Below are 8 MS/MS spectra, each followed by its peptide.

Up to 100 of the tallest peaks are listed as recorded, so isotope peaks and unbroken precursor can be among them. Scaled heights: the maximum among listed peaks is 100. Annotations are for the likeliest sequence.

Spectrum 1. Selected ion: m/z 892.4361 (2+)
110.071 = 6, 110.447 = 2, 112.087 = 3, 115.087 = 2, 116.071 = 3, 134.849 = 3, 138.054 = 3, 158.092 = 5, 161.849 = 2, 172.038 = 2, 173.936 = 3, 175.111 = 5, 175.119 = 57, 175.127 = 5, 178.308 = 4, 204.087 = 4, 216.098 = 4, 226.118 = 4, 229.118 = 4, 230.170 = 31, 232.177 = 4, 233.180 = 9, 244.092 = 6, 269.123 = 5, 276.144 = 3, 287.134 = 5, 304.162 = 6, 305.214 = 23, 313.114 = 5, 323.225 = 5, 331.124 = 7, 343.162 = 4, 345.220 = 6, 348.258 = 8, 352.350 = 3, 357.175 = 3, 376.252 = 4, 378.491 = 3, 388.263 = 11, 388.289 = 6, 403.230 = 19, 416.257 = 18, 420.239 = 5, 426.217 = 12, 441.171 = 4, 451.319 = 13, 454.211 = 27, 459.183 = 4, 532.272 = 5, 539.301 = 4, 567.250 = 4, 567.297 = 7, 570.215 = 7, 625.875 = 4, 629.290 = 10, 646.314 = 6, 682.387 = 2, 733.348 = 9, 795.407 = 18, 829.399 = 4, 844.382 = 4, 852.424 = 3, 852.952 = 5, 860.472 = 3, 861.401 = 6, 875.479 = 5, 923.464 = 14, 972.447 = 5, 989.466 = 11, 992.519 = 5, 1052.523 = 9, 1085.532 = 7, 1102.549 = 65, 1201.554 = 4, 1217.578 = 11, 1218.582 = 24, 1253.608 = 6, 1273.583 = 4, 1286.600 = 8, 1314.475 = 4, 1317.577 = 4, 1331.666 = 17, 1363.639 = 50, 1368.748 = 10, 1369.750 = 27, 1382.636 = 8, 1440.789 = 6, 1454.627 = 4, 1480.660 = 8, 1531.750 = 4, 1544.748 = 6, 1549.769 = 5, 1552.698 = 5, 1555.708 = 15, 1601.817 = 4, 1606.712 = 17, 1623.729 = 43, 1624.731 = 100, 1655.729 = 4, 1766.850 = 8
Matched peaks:
* 112.09 = imm R-NH3
* 158.09 = y1-NH3
* 175.12 = y1
* 287.13 = y2-NH3
* 304.16 = y2
* 305.21 = intact tag
* 313.11 = internal SNE-H2O
* 331.12 = internal SNE
* 343.16 = internal NEV
* 357.18 = internal DIQ
* 403.23 = y3
* 426.22 = a1
* 454.21 = b1
* 459.18 = internal QSNE
* 532.27 = y4
* 539.30 = a2
* 567.30 = b2
* 629.29 = y5-NH3
* 646.31 = y5
* 733.35 = y6
* 795.41 = b4
* 844.38 = y7-NH3
* 861.40 = y7
* 923.46 = b5
* 989.47 = y8
* 1102.55 = y9
* 1217.58 = y10
* 1363.64 = b9-H2O
Top candidate: [+304.2071]-C[+45.9877]IDIQQSNEVER
Confidence: 0.90
Neutral mass: 1782.858 Da

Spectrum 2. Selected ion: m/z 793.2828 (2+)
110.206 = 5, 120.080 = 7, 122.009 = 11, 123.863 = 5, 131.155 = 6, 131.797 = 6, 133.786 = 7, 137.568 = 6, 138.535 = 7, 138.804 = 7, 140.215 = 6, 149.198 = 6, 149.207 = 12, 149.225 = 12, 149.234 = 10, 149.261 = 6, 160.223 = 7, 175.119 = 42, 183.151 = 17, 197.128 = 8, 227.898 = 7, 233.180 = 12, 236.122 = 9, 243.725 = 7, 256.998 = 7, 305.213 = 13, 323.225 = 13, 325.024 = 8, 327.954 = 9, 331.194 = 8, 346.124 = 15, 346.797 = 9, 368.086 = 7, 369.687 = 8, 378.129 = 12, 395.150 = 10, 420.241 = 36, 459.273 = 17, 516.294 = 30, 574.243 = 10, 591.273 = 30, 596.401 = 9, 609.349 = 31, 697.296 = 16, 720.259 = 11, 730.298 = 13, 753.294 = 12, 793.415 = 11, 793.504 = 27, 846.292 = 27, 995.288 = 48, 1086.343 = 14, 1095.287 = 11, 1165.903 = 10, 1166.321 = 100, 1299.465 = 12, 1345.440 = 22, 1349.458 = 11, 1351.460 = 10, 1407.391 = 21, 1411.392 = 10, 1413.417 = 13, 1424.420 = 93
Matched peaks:
* 175.12 = y1
* 305.21 = intact tag
* 346.12 = internal C[+45.9877]PV
* 378.13 = y3-NH3
* 395.15 = y3
* 420.24 = b1
* 574.24 = y5-NH3
* 591.27 = y5
* 697.30 = b4
* 846.29 = b5
* 995.29 = b6
* 1095.29 = y9
* 1166.32 = y10
Top candidate: [+304.2071]-DAC[+45.9877]GC[+45.9877]C[+45.9877]PVC[+45.9877]AR
Confidence: 0.90
Neutral mass: 1584.551 Da

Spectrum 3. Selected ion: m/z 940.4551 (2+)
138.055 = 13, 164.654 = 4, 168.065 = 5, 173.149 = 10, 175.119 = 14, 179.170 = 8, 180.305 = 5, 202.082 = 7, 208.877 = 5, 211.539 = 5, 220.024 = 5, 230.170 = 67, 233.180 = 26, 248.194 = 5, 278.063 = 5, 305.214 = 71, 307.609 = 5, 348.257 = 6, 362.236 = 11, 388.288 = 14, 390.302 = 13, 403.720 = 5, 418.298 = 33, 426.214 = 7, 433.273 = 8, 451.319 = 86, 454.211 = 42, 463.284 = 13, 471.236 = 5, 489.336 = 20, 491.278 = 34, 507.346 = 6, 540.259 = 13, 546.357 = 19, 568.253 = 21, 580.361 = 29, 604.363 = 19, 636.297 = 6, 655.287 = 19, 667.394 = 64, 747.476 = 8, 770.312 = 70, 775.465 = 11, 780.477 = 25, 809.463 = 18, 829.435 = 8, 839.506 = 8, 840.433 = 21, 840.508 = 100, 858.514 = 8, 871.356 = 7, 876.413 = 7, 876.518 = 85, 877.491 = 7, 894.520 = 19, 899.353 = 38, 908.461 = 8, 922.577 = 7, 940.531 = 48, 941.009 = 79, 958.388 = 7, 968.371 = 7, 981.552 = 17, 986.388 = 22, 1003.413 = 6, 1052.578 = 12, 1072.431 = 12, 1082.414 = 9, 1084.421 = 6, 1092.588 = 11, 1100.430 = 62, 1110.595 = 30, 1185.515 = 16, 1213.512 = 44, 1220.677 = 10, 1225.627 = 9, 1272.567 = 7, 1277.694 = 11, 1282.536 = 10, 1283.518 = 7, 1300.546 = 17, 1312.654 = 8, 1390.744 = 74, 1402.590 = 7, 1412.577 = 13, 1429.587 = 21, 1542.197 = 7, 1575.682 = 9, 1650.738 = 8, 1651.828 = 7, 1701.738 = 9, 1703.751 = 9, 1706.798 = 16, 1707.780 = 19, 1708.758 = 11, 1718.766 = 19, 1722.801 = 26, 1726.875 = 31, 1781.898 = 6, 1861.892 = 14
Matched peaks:
* 202.08 = internal NS
* 305.21 = intact tag
* 426.21 = a1
* 451.32 = y1
* 454.21 = b1
* 491.28 = y6²⁺
* 540.26 = a2
* 568.25 = b2
* 580.36 = y2
* 655.29 = b3
* 667.39 = y3
* 770.31 = b4
* 780.48 = y4
* 871.36 = a5
* 876.52 = y5-H2O
* 877.49 = y5-NH3
* 894.52 = y5
* 899.35 = b5
* 958.39 = a6
* 968.37 = b6-H2O
* 981.55 = y6
* 986.39 = b6
* 1072.43 = a7
* 1082.41 = b7-H2O
* 1092.59 = y7-H2O
* 1100.43 = b7
* 1110.60 = y7
* 1185.52 = a8
* 1213.51 = b8
* 1225.63 = y8
* 1282.54 = b9-H2O
* 1283.52 = b9-NH3
* 1300.55 = b9
* 1312.65 = y9
* 1429.59 = b10
Top candidate: [+304.2071]-C[+45.9877]NSDESNLSEK[+304.2071]
Confidence: 0.90
Neutral mass: 1878.896 Da

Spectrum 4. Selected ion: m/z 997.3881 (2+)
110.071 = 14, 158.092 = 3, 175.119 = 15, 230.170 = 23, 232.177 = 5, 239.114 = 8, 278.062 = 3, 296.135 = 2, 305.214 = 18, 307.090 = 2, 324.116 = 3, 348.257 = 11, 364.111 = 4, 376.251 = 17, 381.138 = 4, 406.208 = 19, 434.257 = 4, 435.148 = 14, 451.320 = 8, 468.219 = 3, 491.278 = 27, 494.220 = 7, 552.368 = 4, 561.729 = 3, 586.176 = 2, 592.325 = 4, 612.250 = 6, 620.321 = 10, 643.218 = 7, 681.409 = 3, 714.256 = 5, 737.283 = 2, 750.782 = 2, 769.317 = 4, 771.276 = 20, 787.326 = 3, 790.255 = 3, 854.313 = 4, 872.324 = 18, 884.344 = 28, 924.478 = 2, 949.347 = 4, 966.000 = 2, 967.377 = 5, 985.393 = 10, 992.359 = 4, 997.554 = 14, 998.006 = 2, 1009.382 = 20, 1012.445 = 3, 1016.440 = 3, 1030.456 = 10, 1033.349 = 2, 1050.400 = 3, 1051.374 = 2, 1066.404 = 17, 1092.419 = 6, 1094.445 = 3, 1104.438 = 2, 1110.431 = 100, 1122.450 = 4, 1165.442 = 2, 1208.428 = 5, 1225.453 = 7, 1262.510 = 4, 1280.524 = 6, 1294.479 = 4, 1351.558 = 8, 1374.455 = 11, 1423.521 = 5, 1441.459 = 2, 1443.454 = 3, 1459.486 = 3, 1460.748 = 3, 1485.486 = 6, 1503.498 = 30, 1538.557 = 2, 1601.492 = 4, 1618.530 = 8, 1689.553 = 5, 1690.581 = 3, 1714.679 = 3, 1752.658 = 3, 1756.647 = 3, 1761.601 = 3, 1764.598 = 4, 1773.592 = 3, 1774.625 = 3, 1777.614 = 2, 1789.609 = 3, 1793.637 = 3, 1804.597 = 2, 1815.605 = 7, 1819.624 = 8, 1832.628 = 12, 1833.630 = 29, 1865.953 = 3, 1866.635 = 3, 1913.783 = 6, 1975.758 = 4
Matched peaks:
* 110.07 = imm H
* 158.09 = y1-NH3
* 175.12 = y1
* 239.11 = internal TH
* 278.06 = internal GAC[+45.9877]
* 296.14 = internal HTG
* 305.21 = intact tag
* 307.09 = y2-NH3
* 324.12 = y2
* 348.26 = a1
* 364.11 = y3-NH3
* 376.25 = b1
* 381.14 = y3
* 491.28 = b2
* 494.22 = y4
* 561.73 = b7²⁺
* 592.33 = a3
* 612.25 = b8²⁺
* 620.32 = b3
* 643.22 = y5
* 714.26 = y6
* 750.78 = b11²⁺
* 769.32 = b4
* 771.28 = y7
* 854.31 = y8-H2O
* 872.32 = y8
* 884.34 = b5
* 967.38 = b6-H2O
* 985.39 = b6
* 992.36 = y9-NH3
* 1009.38 = y9
* 1092.42 = y10-H2O
* 1104.44 = b7-H2O
* 1110.43 = y10
* 1122.45 = b7
* 1208.43 = y11-NH3
* 1225.45 = y11
* 1262.51 = b9-H2O
* 1280.52 = b9
* 1351.56 = b10
* 1374.46 = y12
* 1485.49 = y13-H2O
* 1503.50 = y13
* 1601.49 = y14-NH3
* 1618.53 = y14
Top candidate: [+304.2071]-ADEC[+45.9877]DTHTGAC[+45.9877]LGC[+45.9877]R
Confidence: 0.90
Neutral mass: 1992.762 Da

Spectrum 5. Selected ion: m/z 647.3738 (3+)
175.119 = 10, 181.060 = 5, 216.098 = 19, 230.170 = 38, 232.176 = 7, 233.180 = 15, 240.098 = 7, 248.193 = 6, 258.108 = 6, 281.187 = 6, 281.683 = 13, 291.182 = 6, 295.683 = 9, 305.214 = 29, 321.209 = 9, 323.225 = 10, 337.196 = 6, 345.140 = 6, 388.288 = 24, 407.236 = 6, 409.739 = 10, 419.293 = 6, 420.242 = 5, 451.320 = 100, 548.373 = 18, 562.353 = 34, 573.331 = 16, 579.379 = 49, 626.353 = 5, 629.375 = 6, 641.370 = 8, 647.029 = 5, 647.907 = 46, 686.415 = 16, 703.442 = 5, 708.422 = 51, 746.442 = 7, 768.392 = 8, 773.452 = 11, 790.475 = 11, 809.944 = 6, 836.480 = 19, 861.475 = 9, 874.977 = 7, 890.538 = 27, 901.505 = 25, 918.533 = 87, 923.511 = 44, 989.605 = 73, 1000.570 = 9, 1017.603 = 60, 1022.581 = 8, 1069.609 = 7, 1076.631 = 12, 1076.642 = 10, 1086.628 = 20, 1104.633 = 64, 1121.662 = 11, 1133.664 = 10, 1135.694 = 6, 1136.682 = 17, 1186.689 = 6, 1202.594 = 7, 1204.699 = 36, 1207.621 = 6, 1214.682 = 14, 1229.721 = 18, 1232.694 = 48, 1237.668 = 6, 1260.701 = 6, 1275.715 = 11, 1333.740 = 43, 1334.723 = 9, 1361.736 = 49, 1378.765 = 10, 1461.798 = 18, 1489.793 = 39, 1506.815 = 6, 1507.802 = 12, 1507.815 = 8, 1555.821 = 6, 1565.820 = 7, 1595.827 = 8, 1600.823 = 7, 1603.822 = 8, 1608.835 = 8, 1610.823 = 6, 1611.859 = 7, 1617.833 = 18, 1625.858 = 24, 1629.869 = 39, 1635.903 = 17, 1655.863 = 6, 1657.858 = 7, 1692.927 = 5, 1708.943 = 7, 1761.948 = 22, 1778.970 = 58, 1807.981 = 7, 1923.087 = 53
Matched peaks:
* 216.10 = internal SQ
* 240.10 = internal QE-H2O
* 258.11 = internal QE
* 281.68 = y2-NH3²⁺
* 295.68 = b2²⁺
* 305.21 = intact tag
* 345.14 = internal SQE
* 409.74 = y4-H2O²⁺
* 451.32 = y1
* 573.33 = b2-NH3
* 579.38 = y2
* 641.37 = precursor-H2O³⁺
* 686.42 = b3-NH3
* 703.44 = b3
* 708.42 = y3
* 773.45 = b4-NH3
* 790.48 = b4
* 836.48 = y4
* 890.54 = a5
* 901.51 = b5-NH3
* 918.53 = b5
* 923.51 = y5
* 989.61 = a6
* 1000.57 = b6-NH3
* 1017.60 = b6
* 1022.58 = y6
* 1076.64 = a7
* 1086.63 = b7-H2O
* 1104.63 = b7
* 1204.70 = a8
* 1214.68 = b8-H2O
* 1232.69 = b8
* 1237.67 = y8
* 1333.74 = y9-NH3
* 1361.74 = b9
* 1461.80 = y10-H2O
* 1489.79 = b10
Top candidate: (+304.21)-RELSQVSQEQK(+304.21)
Confidence: 0.99
Calculated mass: 1939.0984 Da
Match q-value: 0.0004
Neutral mass: 1939.100 Da

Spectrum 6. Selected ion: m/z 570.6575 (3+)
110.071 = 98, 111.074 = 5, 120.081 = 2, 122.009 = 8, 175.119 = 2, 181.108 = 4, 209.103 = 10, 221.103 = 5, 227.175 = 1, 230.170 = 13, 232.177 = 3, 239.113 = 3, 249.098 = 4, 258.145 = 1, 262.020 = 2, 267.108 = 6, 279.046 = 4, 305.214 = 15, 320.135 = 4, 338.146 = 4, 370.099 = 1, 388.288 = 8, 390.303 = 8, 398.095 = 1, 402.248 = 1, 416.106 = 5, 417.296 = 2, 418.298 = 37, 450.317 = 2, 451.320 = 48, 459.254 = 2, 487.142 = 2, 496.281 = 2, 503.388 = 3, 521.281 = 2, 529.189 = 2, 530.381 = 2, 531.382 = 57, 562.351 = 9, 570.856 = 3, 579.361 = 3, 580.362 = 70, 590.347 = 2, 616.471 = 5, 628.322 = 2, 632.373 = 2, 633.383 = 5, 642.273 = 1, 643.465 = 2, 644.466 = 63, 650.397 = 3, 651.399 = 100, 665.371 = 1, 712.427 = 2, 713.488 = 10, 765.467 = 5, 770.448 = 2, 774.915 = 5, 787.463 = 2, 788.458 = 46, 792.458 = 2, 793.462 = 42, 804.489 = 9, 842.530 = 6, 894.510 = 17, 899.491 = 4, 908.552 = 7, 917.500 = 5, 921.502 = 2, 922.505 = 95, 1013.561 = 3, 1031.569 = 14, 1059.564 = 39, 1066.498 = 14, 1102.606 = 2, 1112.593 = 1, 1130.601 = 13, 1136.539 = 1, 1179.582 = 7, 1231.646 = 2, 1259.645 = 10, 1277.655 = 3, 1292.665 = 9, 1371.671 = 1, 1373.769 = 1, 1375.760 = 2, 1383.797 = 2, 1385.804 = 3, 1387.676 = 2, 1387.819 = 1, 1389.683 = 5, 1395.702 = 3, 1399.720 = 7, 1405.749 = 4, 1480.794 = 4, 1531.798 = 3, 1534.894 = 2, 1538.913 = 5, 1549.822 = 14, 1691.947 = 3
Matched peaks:
* 110.07 = imm H
* 111.07 = imm H iso1
* 181.11 = internal HA-CO
* 209.10 = internal HA
* 227.18 = internal LL
* 239.11 = internal EH-CO
* 249.10 = internal EH-H2O
* 267.11 = internal EH
* 279.05 = internal C[+45.9877]E
* 305.21 = intact tag
* 320.14 = internal EHA-H2O
* 338.15 = internal EHA
* 390.30 = a1
* 398.10 = internal C[+45.9877]EH-H2O
* 416.11 = internal C[+45.9877]EH
* 418.30 = b1
* 451.32 = y1
* 459.25 = y5²⁺
* 487.14 = internal C[+45.9877]EHA
* 503.39 = a2
* 521.28 = b6-H2O²⁺
* 529.19 = internal LC[+45.9877]EH
* 531.38 = b2
* 562.35 = y2-H2O
* 580.36 = y2
* 616.47 = a3
* 633.38 = y3-H2O
* 644.47 = b3
* 651.40 = y3
* 765.47 = a4
* 770.45 = y4-H2O
* 788.46 = y4
* 793.46 = b4
* 894.51 = a5
* 899.49 = y5-H2O
* 917.50 = y5
* 922.51 = b5
* 1031.57 = a6
* 1059.56 = b6
* 1066.50 = y6
* 1102.61 = a7
* 1112.59 = b7-H2O
* 1130.60 = b7
* 1179.58 = y7
* 1231.65 = a8
* 1259.65 = b8
* 1292.67 = y8
Top candidate: [+304.2071]-LLLC[+45.9877]EHAEK[+304.2071]
Confidence: 0.90
Neutral mass: 1708.951 Da

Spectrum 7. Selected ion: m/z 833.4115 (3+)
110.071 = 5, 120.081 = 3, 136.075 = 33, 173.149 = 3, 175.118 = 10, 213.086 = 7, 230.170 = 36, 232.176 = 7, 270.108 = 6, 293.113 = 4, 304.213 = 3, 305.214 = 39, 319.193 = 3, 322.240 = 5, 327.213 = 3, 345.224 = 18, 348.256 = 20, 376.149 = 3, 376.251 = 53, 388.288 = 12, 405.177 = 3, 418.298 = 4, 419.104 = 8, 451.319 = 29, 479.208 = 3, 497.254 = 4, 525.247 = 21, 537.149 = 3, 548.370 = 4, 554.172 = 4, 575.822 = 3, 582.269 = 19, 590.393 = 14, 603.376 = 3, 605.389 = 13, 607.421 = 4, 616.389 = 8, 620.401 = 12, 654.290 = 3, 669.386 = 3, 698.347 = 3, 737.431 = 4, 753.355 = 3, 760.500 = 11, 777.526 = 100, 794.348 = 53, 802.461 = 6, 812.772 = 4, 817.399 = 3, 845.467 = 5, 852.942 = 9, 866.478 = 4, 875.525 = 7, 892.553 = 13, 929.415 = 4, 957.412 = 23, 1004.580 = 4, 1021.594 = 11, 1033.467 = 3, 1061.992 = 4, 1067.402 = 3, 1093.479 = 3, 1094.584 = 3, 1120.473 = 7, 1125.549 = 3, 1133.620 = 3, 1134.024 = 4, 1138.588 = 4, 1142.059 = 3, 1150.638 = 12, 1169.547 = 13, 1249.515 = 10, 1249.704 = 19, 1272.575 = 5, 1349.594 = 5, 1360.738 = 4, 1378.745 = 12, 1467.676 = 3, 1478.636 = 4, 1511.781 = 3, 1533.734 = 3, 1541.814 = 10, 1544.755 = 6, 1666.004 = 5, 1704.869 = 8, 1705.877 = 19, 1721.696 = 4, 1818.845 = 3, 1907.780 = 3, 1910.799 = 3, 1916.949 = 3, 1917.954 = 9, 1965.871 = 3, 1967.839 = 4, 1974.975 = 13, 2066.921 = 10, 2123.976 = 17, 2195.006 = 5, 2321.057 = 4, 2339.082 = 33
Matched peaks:
* 136.08 = imm Y
* 213.09 = internal PD
* 270.11 = internal GPD
* 293.11 = internal YE
* 304.21 = y2²⁺
* 305.21 = intact tag
* 327.21 = internal GIR
* 348.26 = a1
* 376.15 = internal PDY
* 376.25 = b1
* 419.10 = internal C[+45.9877]GPD
* 451.32 = y1
* 497.25 = a2
* 525.25 = b2
* 575.82 = y7²⁺
* 582.27 = b3
* 590.39 = y2-NH3
* 607.42 = y2
* 760.50 = y4-NH3
* 777.53 = y4
* 794.35 = b5
* 852.94 = y11²⁺
* 875.53 = y5-NH3
* 892.55 = y5
* 929.42 = a6
* 957.41 = b6
* 1021.59 = y6
* 1061.99 = y15²⁺
* 1120.47 = b7
* 1133.62 = y7-NH3
* 1150.64 = y7
* 1249.52 = b8
* 1249.70 = y8
* 1360.74 = y9-H2O
* 1378.75 = y9
* 1541.81 = y10
* 1704.87 = y11
* 1721.70 = b12
* 1916.95 = y13
Top candidate: [+304.2071]-AC[+45.9877]GPDYYEVEEDGIRK[+304.2071]
Confidence: 0.90
Neutral mass: 2497.213 Da

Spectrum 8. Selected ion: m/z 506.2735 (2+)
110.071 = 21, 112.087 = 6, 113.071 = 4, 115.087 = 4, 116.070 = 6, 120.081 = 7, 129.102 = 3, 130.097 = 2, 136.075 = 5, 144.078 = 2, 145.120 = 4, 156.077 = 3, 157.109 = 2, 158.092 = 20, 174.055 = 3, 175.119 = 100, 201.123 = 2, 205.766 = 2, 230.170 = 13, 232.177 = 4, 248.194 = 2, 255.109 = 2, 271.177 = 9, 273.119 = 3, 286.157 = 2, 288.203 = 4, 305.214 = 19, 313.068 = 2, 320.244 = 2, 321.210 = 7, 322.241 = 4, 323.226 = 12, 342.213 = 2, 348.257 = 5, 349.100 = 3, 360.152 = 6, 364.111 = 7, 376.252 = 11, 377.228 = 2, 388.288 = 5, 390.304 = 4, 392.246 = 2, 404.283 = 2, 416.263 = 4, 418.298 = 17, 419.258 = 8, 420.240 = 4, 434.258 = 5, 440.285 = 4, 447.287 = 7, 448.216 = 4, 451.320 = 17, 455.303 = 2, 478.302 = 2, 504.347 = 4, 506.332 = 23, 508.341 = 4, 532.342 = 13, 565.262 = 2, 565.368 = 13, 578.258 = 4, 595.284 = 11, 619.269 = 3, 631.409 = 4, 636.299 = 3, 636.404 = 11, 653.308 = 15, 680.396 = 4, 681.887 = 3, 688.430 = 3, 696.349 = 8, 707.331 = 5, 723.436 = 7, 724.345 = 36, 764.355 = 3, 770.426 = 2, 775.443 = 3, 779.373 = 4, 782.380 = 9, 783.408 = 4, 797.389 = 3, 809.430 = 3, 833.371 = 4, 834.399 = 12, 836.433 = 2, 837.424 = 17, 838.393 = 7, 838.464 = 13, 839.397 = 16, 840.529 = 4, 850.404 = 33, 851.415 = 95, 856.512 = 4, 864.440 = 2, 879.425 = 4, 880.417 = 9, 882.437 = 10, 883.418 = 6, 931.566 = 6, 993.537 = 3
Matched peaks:
* 112.09 = imm R-NH3
* 157.11 = y1-H2O
* 158.09 = y1-NH3
* 175.12 = y1
* 271.18 = y2-NH3
* 288.20 = y2
* 305.21 = intact tag
* 342.21 = y3-NH3
* 348.26 = a1
* 349.10 = internal AC[+45.9877]GA
* 376.25 = b1
* 416.26 = y4
* 447.29 = b2
* 565.26 = y5
* 619.27 = y6-NH3
* 636.30 = y6
* 653.31 = b4
* 696.35 = a5
* 724.35 = b5
* 809.43 = a6
* 837.42 = b6
Top candidate: [+304.2071]-AAC[+45.9877]GALR
Confidence: 0.90
Neutral mass: 1010.532 Da

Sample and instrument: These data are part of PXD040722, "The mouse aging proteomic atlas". The sample derives from Mus musculus. Proteins were subjected to digestion with trypsin. Source instrument: Orbitrap Fusion Lumos.